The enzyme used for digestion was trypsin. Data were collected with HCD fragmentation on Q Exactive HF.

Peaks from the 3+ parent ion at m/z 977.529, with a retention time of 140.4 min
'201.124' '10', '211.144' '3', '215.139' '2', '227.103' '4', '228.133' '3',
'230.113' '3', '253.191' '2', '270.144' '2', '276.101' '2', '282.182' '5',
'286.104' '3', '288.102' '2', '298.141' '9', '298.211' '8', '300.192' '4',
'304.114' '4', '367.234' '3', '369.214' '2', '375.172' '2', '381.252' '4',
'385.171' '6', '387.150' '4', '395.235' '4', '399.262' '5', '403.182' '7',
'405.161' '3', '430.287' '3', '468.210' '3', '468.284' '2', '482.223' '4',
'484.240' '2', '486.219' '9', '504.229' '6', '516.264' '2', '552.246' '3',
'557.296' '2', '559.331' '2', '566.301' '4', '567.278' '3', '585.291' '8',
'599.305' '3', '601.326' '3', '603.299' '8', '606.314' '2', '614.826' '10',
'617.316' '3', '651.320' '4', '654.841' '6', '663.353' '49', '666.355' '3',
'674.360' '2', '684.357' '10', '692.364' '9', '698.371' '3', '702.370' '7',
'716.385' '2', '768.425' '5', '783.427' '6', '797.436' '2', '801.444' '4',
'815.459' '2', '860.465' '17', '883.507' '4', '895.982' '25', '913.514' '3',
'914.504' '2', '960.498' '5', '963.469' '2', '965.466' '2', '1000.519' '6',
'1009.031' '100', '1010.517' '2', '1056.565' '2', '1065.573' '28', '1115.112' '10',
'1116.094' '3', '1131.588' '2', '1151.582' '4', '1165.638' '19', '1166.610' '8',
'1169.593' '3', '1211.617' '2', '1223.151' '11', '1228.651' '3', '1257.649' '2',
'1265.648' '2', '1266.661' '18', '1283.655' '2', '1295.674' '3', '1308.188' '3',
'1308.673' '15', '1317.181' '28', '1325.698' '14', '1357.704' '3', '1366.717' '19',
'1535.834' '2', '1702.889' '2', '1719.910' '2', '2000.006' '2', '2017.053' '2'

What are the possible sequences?
1. VVVTSDTVIPEAPSPIPPPAQFEEVRR (prob. 99%)

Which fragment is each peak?
y18++ (1009.03), y11++ (663.35), y19++ (1065.57), y24++ (1317.18), y16++ (895.98), y25++ (1366.72), y21++ (1165.64), y23++ (1266.66), y15++ (860.47), y11-NH3 (1308.67), y11 (1325.70), y22++ (1223.15), int(VT) (201.12), y20++ (1115.11), y10++ (614.83), b7-H2O (684.36), int(PEA) (298.14), b3 (298.21), b7 (702.37), int(VTSD) (403.18), b8-H2O (783.43), int(EAPS) (385.17), y11-NH3++ (654.84), y18-NH3++ (1000.52), y13++ (768.43), y17++ (960.50), b4 (399.26), int(VVT-H2O) (282.18), int(PE) (227.10), y9++ (566.30), int(TSD) (304.11), int(PEAPS) (482.22), b8 (801.44), b4-H2O (381.25), int(VVT) (300.19), int(TSD-H2O) (286.10), y3 (430.29), int(IP) (211.14), int(TSDT) (405.16), y24-H2O++ (1308.19), y10 (1228.65), b6 (601.33), y25-H2O++ (1357.70), y15 (1719.91), y9-H2O++ (557.30), y23-H2O++ (1257.65), y10-NH3++ (606.31), y18 (2017.05), y4 (559.33), b5-H2O (468.28), y9 (1131.59), y15-NH3 (1702.89), y10-NH3 (1211.62), b9 (914.50), y19-H2O++ (1056.57), y13 (1535.83), y18-NH3 (2000.01)

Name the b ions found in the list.
b3, b4, b6, b7, b8 and b9.

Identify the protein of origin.
Uncharacterized protein (CELE_W05B5.1, F5GUH2, Caenorhabditis elegans), residues 57 to 83.

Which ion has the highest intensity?
At m/z 1009.031 the ion is y18++, which denotes the last 18 residues (PEAPSPIPPPAQFEEVRR), charge 2+.